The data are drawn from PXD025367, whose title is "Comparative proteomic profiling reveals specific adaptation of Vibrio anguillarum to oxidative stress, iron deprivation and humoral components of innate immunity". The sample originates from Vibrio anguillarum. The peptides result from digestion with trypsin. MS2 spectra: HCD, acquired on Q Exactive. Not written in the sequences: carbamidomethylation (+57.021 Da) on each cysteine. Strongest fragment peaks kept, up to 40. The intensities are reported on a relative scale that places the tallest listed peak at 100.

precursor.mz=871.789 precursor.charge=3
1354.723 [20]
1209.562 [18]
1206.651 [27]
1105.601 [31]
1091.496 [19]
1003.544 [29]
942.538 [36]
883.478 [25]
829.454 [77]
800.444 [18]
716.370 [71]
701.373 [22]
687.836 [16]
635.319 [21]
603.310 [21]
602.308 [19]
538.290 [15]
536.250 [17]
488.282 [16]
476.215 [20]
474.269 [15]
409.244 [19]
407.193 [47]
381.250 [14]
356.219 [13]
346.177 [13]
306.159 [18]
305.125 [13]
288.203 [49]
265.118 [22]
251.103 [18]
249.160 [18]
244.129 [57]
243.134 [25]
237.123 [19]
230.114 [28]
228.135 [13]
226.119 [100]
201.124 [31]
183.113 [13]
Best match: [Carbamyl]-SIYSNPPAHGAAVVTYILNNAELR (toss-up, 40%)
Observed mass: 2612.345 Da
Peaks accounted for:
1354.723 [20] n/a
1209.562 [18] b12
1206.651 [27] y10
1105.601 [31] y9
1091.496 [19] n/a
1003.544 [29] y19²⁺
942.538 [36] y8
883.478 [25] n/a
829.454 [77] y7
800.444 [18] n/a
716.370 [71] y6
701.373 [22] n/a
687.836 [16] n/a
635.319 [21] n/a
603.310 [21] n/a
602.308 [19] n/a
538.290 [15] n/a
536.250 [17] n/a
488.282 [16] y4
476.215 [20] b4-H2O
474.269 [15] n/a
409.244 [19] n/a
407.193 [47] b3
381.250 [14] n/a
356.219 [13] n/a
346.177 [13] n/a
306.159 [18] n/a
305.125 [13] n/a
288.203 [49] y2
265.118 [22] int. TY
251.103 [18] int. YS
249.160 [18] n/a
244.129 [57] b2
243.134 [25] int. EL
237.123 [19] int. TY-CO
230.114 [28] n/a
228.135 [13] int. LN
226.119 [100] b2-H2O
201.124 [31] int. VT
183.113 [13] int. VT-H2O